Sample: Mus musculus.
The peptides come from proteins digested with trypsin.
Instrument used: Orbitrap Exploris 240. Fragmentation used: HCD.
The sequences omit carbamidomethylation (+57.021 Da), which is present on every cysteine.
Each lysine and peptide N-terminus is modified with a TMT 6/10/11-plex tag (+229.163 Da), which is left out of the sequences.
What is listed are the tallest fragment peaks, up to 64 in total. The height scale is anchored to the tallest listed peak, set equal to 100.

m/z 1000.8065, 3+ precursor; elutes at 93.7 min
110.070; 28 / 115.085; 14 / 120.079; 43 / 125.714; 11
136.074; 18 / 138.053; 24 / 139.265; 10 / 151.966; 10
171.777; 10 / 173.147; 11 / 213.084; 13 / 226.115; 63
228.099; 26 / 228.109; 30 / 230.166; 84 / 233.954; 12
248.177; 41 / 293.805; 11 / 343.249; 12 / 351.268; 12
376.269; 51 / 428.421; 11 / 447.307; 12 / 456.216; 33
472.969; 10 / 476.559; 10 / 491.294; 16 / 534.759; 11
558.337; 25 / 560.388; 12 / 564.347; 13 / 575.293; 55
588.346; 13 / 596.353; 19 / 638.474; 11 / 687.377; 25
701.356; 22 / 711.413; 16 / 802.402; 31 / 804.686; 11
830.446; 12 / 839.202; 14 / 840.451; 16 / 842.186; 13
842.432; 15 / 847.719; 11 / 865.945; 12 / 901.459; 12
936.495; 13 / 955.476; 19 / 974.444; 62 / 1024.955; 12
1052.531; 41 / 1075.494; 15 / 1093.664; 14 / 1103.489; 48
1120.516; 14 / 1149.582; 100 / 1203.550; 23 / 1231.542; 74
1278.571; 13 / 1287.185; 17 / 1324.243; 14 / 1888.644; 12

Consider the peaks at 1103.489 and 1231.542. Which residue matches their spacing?
gap=128.053; residue=glutamine (Q); residue mass=128.059

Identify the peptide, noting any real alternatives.
  ISQEDGDEQPQFTFPPDEFTSK: 99%

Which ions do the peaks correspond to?
376.269: y_1; 564.347: y_3; 711.413: y_4; 840.451: y_5; 955.476: y_6; 1052.531: y_7; 1149.582: y_8; 575.293: y_8(2+); 343.249: b_1; 558.337: b_3; 687.377: b_4; 802.402: b_5; 974.444: b_7; 1103.489: b_8; 1231.542: b_9; 1075.494: a_8; 1203.550: a_9; 213.084: internal PD; 226.115: internal QP; 120.079: immonium F; 230.166: intact tag

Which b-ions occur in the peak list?
b1, b3, b4, b5, b7, b8 and b9.